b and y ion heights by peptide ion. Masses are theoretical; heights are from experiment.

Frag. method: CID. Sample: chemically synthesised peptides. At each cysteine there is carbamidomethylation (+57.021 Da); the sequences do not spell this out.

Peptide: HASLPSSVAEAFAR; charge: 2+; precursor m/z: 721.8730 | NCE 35
209.103 79 b2
246.156 1 y2
296.135 55 b3
340.672 1 b7^2
382.208 4 y7^2
393.224 14 y3
409.219 135 b4
425.725 1 y8^2
464.262 49 y4
469.241 2 y9^2
490.246 2 b10^2
506.272 6 b5
517.767 36 y10^2
525.764 3 b11^2
574.309 14 y11^2
593.304 21 y5
617.825 1 y12^2
653.344 9 y13^2
664.341 44 y6
680.336 13 b7
763.410 31 y7
779.405 17 b8
850.442 32 y8
937.474 39 y9
979.484 36 b10
1034.526 999 y10
1050.521 15 b11
1147.611 161 y11
1197.590 14 b12
1234.643 507 y12
1268.627 7 b13
1305.680 89 y13

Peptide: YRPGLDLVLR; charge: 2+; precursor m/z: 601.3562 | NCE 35
175.119 28 y1
288.203 17 y2
294.169 1 b5^2
308.195 1 y5^2
320.172 254 b2
351.682 3 b6^2
387.271 19 y3
393.248 1 y7^2
408.224 20 b7^2
417.224 4 b3
441.774 138 y8^2
457.758 29 b8^2
474.246 5 b4
500.355 711 y4
514.300 8 b9^2
519.825 30 y9^2
587.330 15 b5
615.382 45 y5
702.357 614 b6
728.466 24 y6
785.488 56 y7
815.441 67 b7
882.541 999 y8
914.509 134 b8
1027.594 153 b9
1038.642 1 y9

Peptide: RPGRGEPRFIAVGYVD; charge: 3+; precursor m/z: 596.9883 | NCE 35
233.113 37 y2
234.146 15 b4^2
254.161 36 b2
262.656 12 b5^2
311.183 6 b3
327.178 191 b6^2
396.177 6 y3
453.198 9 y4
453.754 28 b8^2
524.305 14 b5
527.289 13 b9^2
568.809 115 y10^2
583.831 54 b10^2
619.349 66 b11^2
623.304 6 y6
633.330 9 y11^2
653.348 18 b6
668.883 55 b12^2
697.394 149 b13^2
736.388 32 y7
739.891 18 y13^2
750.401 51 b7
768.402 176 y14^2
778.926 999 b14^2
816.928 124 y15^2
828.460 57 b15^2
883.456 5 y8
1039.557 2 y9
1053.570 1 b9
1136.610 85 y10
1237.691 1 b11
1265.652 1 y11
1322.674 4 y12
1336.760 1 b12

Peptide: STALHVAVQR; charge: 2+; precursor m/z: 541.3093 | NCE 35
175.119 46 y1
189.087 13 b2
260.124 126 b3
303.178 98 y2
305.171 3 b6^2
355.209 587 y6^2
373.208 50 b4
390.224 6 b8^2
402.246 191 y3
411.751 238 y7^2
447.269 421 y8^2
454.253 5 b9^2
473.283 854 y4
497.793 85 y9^2
510.267 323 b5
572.352 943 y5
609.336 326 b6
680.373 106 b7
709.410 999 y6
779.441 72 b8
822.494 118 y7
893.532 88 y8
907.500 50 b9
994.579 1 y9

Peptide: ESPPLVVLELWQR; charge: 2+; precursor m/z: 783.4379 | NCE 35
303.178 26 y2
314.135 1 b3
411.187 1 b4
472.272 2 y7^2
489.257 96 y3
524.271 17 b5
578.348 3 y9^2
602.341 73 y4
623.340 57 b6
675.401 999 y11^2
718.917 8 y12^2
722.408 37 b7
731.383 83 y5
835.492 36 b8
844.468 145 y6
943.536 215 y7
964.535 20 b9
1042.604 59 y8
1077.619 53 b10
1155.688 4 y9
1252.741 25 y10
1263.698 17 b11
1349.794 6 y11
1391.757 6 b12
1436.826 1 y12

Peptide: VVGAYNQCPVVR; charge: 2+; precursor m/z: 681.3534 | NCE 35
199.144 34 b2
256.166 98 b3
274.187 101 y2
327.203 135 b4
373.256 29 y3
436.724 70 y7^2
470.309 999 y4
490.266 154 b5
518.256 159 y8^2
553.774 85 y9^2
582.285 863 y10^2
604.309 100 b6
630.339 987 y5
631.819 445 y11^2
732.367 182 b7
758.398 492 y6
872.441 913 y7
892.398 283 b8
989.451 91 b9
1035.504 736 y8
1088.519 69 b10
1106.541 82 y9
1163.563 536 y10
1187.588 262 b11
1262.631 4 y11

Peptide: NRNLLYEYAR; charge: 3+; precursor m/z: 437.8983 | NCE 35
136.079 58 b2^2
175.119 90 y1
205.113 7 y3^2
246.156 82 y2
249.643 103 b4^2
269.635 64 y4^2
271.151 20 b2
306.185 824 b5^2
351.166 863 y5^2
385.194 33 b3
387.716 626 b6^2
407.708 79 y6^2
409.219 359 y3
452.238 189 b7^2
464.250 11 y7^2
498.278 407 b4
521.272 6 y8^2
533.769 149 b8^2
538.262 491 y4
569.288 54 b9^2
599.322 34 y9^2
611.362 562 b5
701.325 999 y5
774.426 47 b6
814.409 22 y6
903.468 9 b7

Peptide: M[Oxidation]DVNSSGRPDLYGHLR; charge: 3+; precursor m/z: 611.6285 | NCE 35
175.119 2 y1
213.135 4 y3^2
263.070 89 b2
288.203 5 y2
323.177 9 y5^2
362.138 168 b3
379.719 23 y6^2
425.262 10 y3
432.187 22 b8^2
437.233 5 y7^2
476.181 31 b4
480.714 5 b9^2
482.283 44 y4
485.759 46 y8^2
538.227 19 b10^2
563.213 27 b5
563.809 38 y9^2
592.320 119 y10^2
594.769 94 b11^2
635.836 175 y11^2
645.347 29 y5
650.245 6 b6
676.301 10 b12^2
679.352 314 y12^2
704.812 8 b13^2
707.266 7 b7
736.374 999 y13^2
758.431 37 y6
773.341 12 b14^2
785.908 376 y14^2
829.883 8 b15^2
843.421 110 y15^2
863.368 17 b8
873.458 4 y7
960.420 3 b9
970.510 33 y8
1075.447 9 b10
1126.612 2 y9
1183.633 1 y10
1188.531 2 b11
1351.595 1 b12
1408.616 1 b13

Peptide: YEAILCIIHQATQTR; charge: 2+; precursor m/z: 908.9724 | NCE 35
276.167 27 y2
293.113 101 b2
364.150 174 b3
404.225 50 y3
421.217 18 y7^2
477.234 97 b4
505.273 133 y4
534.301 17 y9^2
557.292 3 b9^2
576.310 266 y5
590.318 58 b5
614.317 111 y10^2
621.321 13 b10^2
656.840 4 b11^2
670.859 182 y11^2
704.369 491 y6
707.363 5 b12^2
727.401 144 y12^2
750.349 135 b6
762.919 389 y13^2
771.393 18 b13^2
821.917 20 b14^2
827.441 52 y14^2
841.427 999 y7
863.433 194 b7
954.512 657 y8
976.517 79 b8
1067.596 382 y9
1113.576 281 b9
1227.626 699 y10
1241.635 220 b10
1312.672 138 b11
1340.710 435 y11
1413.719 41 b12
1453.794 32 y12
1524.832 36 y13
1541.778 57 b13
1642.826 37 b14
1653.874 1 y14

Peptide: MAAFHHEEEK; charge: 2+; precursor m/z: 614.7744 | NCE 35
203.085 114 b2
274.122 397 b3
276.155 309 y2
336.153 3 y5^2
348.158 3 b6^2
404.683 156 y6^2
405.198 227 y3
412.679 12 b7^2
421.190 51 b4
477.200 70 b8^2
478.217 236 y7^2
513.736 790 y8^2
534.241 266 y4
541.722 148 b9^2
558.249 425 b5
671.299 908 y5
695.308 256 b6
808.358 999 y6
824.351 321 b7
953.393 876 b8
955.427 550 y7
1026.464 292 y8
1082.436 461 b9
1097.501 108 y9

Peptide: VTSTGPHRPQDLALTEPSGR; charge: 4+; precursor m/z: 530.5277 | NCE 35
175.119 26 y1
201.123 49 b2
208.616 233 y4^2
232.140 23 y2
273.138 18 y5^2
288.155 10 b3
319.172 82 y3
323.661 42 y6^2
354.521 7 b10^3
380.203 29 y7^2
389.203 13 b4
392.863 10 b11^3
416.225 999 y4
430.558 22 b12^3
446.225 8 b5
454.237 25 b13^3
467.249 15 b9^2
472.264 25 y9^2
480.592 13 y13^3
526.278 3 y14^3
543.277 7 b6
545.268 80 y5
577.636 5 y16^3
600.979 14 b17^3
611.318 3 y17^3
629.990 32 b18^3
640.329 46 y18^3
642.333 14 y12^2
645.333 26 b12^2
646.315 59 y6
680.852 189 b13^2
720.384 2 y13^2
737.394 470 b14^2
759.400 7 y7
787.918 285 b15^2
788.913 85 y14^2
830.437 8 y8
836.437 3 b8
852.439 542 b16^2
865.950 1 y16^2
916.474 2 y17^2
933.490 2 b9
944.482 1 b18^2
959.990 1 y18^2
1289.660 1 b12

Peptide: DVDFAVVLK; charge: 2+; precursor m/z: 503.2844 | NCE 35
147.113 8 y1
215.103 246 b2
260.197 42 y2
330.130 97 b3
359.265 68 y3
445.771 7 y8^2
458.334 63 y4
477.198 71 b4
529.371 128 y5
548.235 44 b5
647.304 52 b6
676.439 143 y6
746.372 48 b7
791.466 999 y7
859.456 50 b8
890.535 1 y8

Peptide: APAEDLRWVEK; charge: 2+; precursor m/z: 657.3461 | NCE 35
240.134 81 b3
276.155 114 y2
359.206 3 y5^2
369.177 48 b4
375.224 38 y3
377.198 6 b7^2
415.748 36 y6^2
470.238 68 b8^2
473.261 23 y7^2
484.204 195 b5
519.772 67 b9^2
537.783 86 y8^2
561.303 123 y4
573.301 211 y9^2
584.293 121 b10^2
597.288 17 b6
621.828 999 y10^2
717.404 112 y5
753.389 148 b7
830.488 374 y6
939.468 110 b8
945.515 205 y7
1038.537 528 b9
1074.558 158 y8
1145.595 207 y9
1167.579 427 b10
1242.648 9 y10